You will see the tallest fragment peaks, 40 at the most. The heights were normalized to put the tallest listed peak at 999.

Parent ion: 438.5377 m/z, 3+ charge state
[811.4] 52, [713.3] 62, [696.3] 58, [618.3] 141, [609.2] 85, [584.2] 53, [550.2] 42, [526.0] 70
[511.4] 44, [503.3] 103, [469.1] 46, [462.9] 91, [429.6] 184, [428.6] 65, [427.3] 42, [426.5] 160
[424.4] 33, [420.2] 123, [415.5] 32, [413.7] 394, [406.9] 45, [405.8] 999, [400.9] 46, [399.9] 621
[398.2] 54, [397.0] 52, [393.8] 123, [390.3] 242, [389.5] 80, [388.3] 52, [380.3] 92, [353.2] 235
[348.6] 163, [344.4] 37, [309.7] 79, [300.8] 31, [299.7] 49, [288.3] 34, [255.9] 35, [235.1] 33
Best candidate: KAES(+79.97)ISDLENK, secure
Mods: phosphorylation on S4
Molecular formula: C51H89N14O24P
Calculated mass: 1312.5912 Da
Precursor error: +0.1 ppm
Intensity explained: 57%
Bonds covered: 4 of 10
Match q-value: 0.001
Order taken from the database: K1-I5, E9-K11
Labelled peaks: 299.7 b6-H3PO4++ | 309.7 y5++ | 348.6 b6++ | 353.2 y6++ | 390.3 y3+ | 398.2 b4-H3PO4+ | 405.8 p-H3PO4+++ | 413.7 b8-H3PO4++ | 462.9 b8++ | 503.3 y4+ | 511.4 b5-H3PO4+ | 609.2 b5+ | 618.3 y5+ | 696.3 b6+ | 713.3 b7-H3PO4+ | 811.4 b7+

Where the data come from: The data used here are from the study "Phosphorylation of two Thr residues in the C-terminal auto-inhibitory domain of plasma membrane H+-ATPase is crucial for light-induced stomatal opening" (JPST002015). The sample analysed here came from Arabidopsis thaliana. Guard cell protoplasts stopped with TCA; urea lysis, reduction/alkylation, Lys-C/trypsin digestion, phosphopeptide enrichment by HAMMOC (lactic acid-modified titania); nanoLC-MS/MS on C18, LTQ-Orbitrap, DDA top-10. Recorded for this sample: material: guard cell protoplasts; extract: phosphopeptides (HAMMOC enrichment). Digested with trypsin. Note that the instrument was LTQ Orbitrap. Low-resolution MS/MS; allow 0.5 m/z on fragment masses.